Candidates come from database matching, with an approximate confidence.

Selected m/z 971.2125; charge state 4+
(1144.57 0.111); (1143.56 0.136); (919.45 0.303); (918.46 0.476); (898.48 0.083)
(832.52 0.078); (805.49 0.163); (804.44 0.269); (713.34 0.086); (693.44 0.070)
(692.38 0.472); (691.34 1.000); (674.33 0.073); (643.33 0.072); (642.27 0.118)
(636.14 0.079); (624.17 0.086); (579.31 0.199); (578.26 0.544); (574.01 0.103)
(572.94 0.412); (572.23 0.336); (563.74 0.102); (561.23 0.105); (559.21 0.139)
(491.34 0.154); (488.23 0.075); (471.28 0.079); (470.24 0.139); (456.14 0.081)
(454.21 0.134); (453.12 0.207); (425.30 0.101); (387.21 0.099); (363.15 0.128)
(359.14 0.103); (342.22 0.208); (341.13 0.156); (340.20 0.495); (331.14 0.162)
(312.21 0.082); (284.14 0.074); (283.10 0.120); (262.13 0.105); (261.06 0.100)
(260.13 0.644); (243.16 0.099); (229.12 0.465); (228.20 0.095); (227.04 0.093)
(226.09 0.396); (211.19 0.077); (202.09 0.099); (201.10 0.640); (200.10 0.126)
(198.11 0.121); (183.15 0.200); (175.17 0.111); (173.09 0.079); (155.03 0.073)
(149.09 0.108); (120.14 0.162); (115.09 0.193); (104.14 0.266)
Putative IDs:
1. EVMQATATSGFASGMEDKHSSDASSLLPQNILSQTSR: 0.90
Mods: none; Chemical formula: C160H261N47O61S2; Monoisotopic mass: 3880.8207 Da; Precursor error: +0.0 ppm; Bond coverage: 12 of 36; Measured neutral mass: 3880.821 Da; Order taken from the database: E1-V2, M3-Q4, T6-L27, P28-Q29
Fragment annotation: 104.14 immonium M, 120.14 immonium F, 173.09 y3-H2O++, 175.17 y1, 201.10 a2, 211.19 b2-H2O, 229.12 b2, 262.13 y2, 342.22 b3-H2O, 363.15 y3, 470.24 b4-H2O, 488.23 b4, 491.34 y4, 559.21 b5, 561.23 y5-NH3, 572.23 y10++, 578.26 y5, 579.31 y5 M+1, 642.27 b6-H2O, 674.33 y6-NH3, 691.34 y6, 692.38 y6 M+1, 713.34 b7-H2O, 804.44 y7, 805.49 y7 M+1, 918.46 y8, 1143.56 y10, 1144.57 y10 M+1

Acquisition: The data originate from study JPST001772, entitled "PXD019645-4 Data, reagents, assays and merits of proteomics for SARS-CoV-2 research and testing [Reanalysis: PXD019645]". Peptides were generated by digestion with trypsin. Instrument of acquisition: Orbitrap Fusion Lumos. Fragment m/z values are accurate only to about 0.5.